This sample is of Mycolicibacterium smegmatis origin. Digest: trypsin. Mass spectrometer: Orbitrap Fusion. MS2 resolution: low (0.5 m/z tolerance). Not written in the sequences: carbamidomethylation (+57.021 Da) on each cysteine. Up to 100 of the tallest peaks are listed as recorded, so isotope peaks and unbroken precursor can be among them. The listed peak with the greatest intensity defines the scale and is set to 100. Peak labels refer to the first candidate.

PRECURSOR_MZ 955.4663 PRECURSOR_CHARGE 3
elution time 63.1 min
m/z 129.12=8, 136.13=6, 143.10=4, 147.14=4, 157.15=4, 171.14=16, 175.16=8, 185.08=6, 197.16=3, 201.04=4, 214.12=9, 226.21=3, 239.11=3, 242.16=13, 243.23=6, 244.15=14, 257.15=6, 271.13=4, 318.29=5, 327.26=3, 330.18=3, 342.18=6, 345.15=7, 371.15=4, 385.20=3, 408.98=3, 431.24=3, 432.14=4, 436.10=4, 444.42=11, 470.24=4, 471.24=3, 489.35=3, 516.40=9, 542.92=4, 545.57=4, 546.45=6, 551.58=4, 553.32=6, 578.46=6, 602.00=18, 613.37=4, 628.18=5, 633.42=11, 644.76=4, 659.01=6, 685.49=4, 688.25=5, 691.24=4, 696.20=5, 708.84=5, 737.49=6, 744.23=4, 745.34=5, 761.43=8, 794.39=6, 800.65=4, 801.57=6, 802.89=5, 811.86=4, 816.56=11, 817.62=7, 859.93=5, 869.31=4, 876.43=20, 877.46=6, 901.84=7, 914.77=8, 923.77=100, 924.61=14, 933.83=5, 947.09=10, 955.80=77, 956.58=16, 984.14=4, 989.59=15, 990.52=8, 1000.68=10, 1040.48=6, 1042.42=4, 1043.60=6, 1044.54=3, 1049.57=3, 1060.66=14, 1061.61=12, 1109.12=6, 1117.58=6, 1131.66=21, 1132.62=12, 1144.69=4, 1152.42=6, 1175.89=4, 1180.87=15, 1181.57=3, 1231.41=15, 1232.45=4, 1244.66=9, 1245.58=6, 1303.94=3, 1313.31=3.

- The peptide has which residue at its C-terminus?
  It is lysine (K).

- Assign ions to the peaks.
  147.14  y1+
244.15  y2+
345.15  y3+
432.14  y4+
489.35  y5+
546.45  y6+
633.42  y7+
761.43  y8+
876.43  y9+
989.59  y10+
1060.66  y11+
1131.66  y12+
1244.66  y13+
214.12  b2+
342.18  b3+
470.24  b4+
1144.69  b10+
1231.41  b11+
737.49  b14++
129.12  y1-H2O+
327.26  y3-H2O+
197.16  b2-NH3+
877.46  y9+ M+1
990.52  y10+ M+1
1061.61  y11+ M+1
1132.62  y12+ M+1
1232.45  b11+ M+1
1245.58  y13+ M+1

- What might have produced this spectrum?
  VNQQQADKMTSGQGFIAALDQSGGSTPK
Conf.: near certain
Other possibilities: none found

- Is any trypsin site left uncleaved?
  Number missed: 1, directly after K8.

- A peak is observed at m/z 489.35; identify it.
  The m/z 489.35 peak is y5+, meaning the last 5 residues (GSTPK), charge 1+.

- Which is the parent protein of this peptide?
  Fructose-bisphosphate aldolase class 1 (MSMEG_3507, A0QY23), residues 2 to 29.